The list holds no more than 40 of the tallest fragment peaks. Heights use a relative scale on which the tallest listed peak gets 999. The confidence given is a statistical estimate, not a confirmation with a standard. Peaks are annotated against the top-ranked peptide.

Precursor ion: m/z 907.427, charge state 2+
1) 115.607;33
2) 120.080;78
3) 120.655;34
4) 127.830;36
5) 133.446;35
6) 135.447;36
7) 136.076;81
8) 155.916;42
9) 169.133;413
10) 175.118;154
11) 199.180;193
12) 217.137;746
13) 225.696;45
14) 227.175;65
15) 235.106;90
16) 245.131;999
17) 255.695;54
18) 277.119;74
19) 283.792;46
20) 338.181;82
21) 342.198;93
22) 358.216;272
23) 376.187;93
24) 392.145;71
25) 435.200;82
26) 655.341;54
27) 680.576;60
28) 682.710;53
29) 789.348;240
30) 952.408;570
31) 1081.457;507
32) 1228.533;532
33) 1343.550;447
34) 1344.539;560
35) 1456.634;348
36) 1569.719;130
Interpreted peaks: 175.12 [y1 +R], 338.18 [y2 +Y], 789.35 [y6], 952.41 [y7 +Y], 1081.46 [y8 +E], 1228.53 [y9 +F], 1343.55 [y10 +D], 1456.63 [y11 +I], 1569.72 [y12 +L], 245.13 [b2 +LM], 358.22 [b3 +L], 435.20 [y3-NH3], 217.14 [a2], 199.18 [int LI-CO], 227.18 [int LI], 277.12 [int FE], 376.19 [int IDF], 392.15 [int DFE], 120.08 [Imm-F], 136.08 [Imm-Y]
Best match: LMLIDFEYSSYNYR
Match confidence: 0.99
Other possibilities: nothing close
Modifications: none
Chemical formula: C84H120N18O25S
Theoretical neutral mass: 1812.8393 Da
Explained intensity: 77%
Bond coverage: 9 of 13
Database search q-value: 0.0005
Residues the ladder does not order: L1-M2, S9-N12

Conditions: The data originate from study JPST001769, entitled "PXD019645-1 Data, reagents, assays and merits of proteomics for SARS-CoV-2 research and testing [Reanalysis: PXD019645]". Proteins were digested with trypsin. MS/MS acquired on Orbitrap Fusion Lumos.